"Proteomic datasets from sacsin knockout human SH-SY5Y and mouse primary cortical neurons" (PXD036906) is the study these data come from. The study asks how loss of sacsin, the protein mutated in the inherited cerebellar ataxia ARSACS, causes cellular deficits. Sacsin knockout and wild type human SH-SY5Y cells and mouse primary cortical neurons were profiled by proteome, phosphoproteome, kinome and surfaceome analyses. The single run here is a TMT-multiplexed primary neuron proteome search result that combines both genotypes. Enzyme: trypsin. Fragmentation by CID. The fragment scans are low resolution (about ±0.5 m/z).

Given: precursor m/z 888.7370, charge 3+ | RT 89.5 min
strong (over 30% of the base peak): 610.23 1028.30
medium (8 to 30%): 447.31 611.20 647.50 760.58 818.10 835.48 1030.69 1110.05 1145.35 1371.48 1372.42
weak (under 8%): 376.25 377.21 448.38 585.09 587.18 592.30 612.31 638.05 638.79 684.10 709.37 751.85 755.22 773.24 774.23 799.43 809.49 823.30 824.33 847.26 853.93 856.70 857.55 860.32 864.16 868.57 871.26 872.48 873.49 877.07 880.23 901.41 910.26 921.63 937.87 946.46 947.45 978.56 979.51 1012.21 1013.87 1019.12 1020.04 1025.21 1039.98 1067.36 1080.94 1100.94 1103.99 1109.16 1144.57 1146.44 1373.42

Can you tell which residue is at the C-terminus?
Lysine, K.

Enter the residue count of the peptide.
Peptide length = 20 residues.

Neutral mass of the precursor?
Evaluating 3 × (m/z − 1.00728) gives 2663.189 Da.

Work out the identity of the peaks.
ion	m/z
y1	376.25
y2	447.31
y3	610.23
y4	709.37
y5	823.30
y9^2+	647.50
y11^2+	760.58
y12^2+	818.10
y14^2+	946.46
b6	773.24
b9	1145.35
b11	1371.48
b13^2+	799.43
b16^2+	978.56
b17^2+	1028.30
y15-H2O^2+	1030.69
y1 isotope	377.21
y2 isotope	448.38
y3 isotope	611.20
b6 isotope	774.23
y5 isotope	824.33
b9 isotope	1146.44

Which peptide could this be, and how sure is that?
1) EPTMQWQEDPEPEDENVYAK[+229.1629]: 0.99